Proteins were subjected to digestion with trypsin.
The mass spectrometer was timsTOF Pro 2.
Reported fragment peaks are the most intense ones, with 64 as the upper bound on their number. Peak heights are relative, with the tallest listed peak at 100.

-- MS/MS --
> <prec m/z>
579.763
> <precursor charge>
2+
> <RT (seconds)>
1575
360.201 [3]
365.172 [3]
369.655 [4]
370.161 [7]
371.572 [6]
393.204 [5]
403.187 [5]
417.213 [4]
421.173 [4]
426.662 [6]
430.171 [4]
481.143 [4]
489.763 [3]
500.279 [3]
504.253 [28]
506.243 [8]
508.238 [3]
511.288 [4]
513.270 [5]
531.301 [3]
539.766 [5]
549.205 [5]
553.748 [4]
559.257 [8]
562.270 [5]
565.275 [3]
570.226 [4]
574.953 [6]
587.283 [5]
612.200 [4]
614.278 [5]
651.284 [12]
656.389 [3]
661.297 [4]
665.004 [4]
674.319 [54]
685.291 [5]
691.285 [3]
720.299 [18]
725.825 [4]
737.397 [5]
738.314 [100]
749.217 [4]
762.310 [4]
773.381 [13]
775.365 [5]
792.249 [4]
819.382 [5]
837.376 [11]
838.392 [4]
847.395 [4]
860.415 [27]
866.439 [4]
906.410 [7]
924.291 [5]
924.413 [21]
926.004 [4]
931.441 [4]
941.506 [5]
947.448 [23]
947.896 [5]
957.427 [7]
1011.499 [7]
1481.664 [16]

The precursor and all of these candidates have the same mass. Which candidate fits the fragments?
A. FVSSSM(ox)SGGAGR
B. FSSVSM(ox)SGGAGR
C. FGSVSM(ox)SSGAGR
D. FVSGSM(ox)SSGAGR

Option: B; peptide: FSSVSM(ox)SGGAGR. b and y ions matched to peaks: 6 for A, 8 for B, 1 for C and 1 for D.

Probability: 99%
Marked peaks: 360.20 = y4; 369.66 = y8++; 403.19 = b4-H2O; 417.21 = y5; 421.17 = int. SVSM(ox); 504.25 = y6; 508.24 = b5; 587.28 = y7-CH4SO; 651.28 = y7; 674.32 = y8-CH4SO; 720.30 = y8-H2O; 738.31 = y8; 773.38 = y9-CH4SO; 819.38 = y9-H2O; 837.38 = y9; 860.42 = y10-CH4SO; 906.41 = y10-H2O; 924.41 = y10; 947.45 = y11-CH4SO